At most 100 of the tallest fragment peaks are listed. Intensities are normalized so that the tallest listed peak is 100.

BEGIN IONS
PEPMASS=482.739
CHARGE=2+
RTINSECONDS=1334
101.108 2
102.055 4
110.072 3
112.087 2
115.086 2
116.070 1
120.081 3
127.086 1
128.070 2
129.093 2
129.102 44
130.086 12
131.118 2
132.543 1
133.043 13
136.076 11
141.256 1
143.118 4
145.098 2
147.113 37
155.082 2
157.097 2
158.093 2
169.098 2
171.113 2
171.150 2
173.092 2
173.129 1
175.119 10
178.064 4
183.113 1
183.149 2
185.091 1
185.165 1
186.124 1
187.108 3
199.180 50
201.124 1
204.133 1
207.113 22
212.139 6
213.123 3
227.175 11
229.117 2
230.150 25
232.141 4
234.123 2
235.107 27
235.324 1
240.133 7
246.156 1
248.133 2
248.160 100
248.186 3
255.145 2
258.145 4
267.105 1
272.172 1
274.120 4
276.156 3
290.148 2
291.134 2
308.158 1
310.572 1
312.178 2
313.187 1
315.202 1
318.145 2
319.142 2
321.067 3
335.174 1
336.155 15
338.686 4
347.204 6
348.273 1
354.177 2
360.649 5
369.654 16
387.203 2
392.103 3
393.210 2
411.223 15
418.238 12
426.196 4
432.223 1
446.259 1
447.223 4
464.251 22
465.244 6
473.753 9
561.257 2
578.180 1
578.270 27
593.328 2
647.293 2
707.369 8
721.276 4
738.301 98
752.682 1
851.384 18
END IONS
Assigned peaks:
ion	m/z
y(1) +R	175.119
y(2) +A	246.156
y(3) +T	347.204
y(4) +A	418.238
y(5) +C[Carbamidomethyl]	578.270
y(6) +C[Carbamidomethyl]	738.301
y(6)++	369.654
y(7) +I	851.384
y(7)++	426.196
b(2) +II	227.175
b(3) +C[Carbamidomethyl]	387.203
y(1)-NH3	158.093
y(6)-NH3	721.276
y(6)-H2O++	360.649
a(2)	199.180
C[Carbamidomethyl]C[Carbamidomethyl]A internal	392.103
R-NH3 immonium	112.087
C(cam) immonium	133.043
Call: IIC[Carbamidomethyl]C[Carbamidomethyl]ATAR - confident
Bonds covered: 7 of 7 | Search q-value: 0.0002 | Precursor neutral mass: 963.463 Da

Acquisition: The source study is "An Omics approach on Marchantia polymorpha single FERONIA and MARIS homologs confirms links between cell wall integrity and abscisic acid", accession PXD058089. Taxonomy: Marchantia polymorpha. Sample conditions: run type: fraction series; material: thallus with rhizoids; pooled conditions: Tak-1, Tak-2, Mpfer-1, Mpmri-1; extract: strong cation exchange fractionation; fraction: SCX fraction 7. Enzyme used for proteolysis: trypsin. These are HCD spectra acquired on Q Exactive Plus.